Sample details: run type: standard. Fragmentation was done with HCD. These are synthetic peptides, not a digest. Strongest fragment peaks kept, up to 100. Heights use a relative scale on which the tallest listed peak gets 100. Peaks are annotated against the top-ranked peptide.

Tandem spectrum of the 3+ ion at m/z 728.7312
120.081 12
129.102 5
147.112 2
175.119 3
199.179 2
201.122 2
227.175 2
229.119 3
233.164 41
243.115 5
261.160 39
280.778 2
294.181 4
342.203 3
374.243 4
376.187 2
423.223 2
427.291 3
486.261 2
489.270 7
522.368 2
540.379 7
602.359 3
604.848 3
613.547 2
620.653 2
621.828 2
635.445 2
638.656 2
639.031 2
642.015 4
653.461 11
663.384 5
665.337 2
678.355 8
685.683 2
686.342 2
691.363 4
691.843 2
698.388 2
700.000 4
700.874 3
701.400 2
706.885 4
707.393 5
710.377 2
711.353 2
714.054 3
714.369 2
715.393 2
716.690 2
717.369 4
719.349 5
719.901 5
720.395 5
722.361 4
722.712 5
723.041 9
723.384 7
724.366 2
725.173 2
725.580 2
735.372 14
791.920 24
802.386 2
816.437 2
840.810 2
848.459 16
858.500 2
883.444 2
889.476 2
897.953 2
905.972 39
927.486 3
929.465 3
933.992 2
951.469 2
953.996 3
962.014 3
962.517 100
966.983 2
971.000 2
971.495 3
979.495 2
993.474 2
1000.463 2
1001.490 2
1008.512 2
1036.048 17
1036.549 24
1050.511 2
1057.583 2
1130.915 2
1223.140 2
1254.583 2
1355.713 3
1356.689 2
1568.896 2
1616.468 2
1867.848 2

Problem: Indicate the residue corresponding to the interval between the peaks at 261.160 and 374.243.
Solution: Peak-to-peak difference 113.083; matches leucine or isoleucine (L/I), residue mass 113.084.

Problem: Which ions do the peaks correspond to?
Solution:
- y1 +K, 147.112
- y2 +F, 294.181
- y3 +E, 423.223
- y11, 1355.713
- y11^2, 678.355
- y12^2 +N, 735.372
- y13^2 +L, 791.920
- y14^2 +L, 848.459
- y15^2 +D, 905.972
- y16^2 +L, 962.517
- y16^3, 642.015
- y17^2 +F, 1036.048
- b2 +IF, 261.160
- b3 +L, 374.243
- b4 +D, 489.270
- b5 +L, 602.359
- b9, 1057.583
- y1-H2O, 129.102
- y16-NH3^2, 953.996
- a2, 233.164
- LL-CO internal, 199.179
- LD-CO internal, 201.122
- LL internal, 227.175
- LD internal, 229.119
- LDL internal, 342.203
- FLD internal, 376.187
- PMFSKQ internal, 719.349
- imm. F, 120.081
- y17^2 M+1, 1036.549

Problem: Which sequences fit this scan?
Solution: IFLDLLNPMFSKQTIEFK
Estimated confidence: confident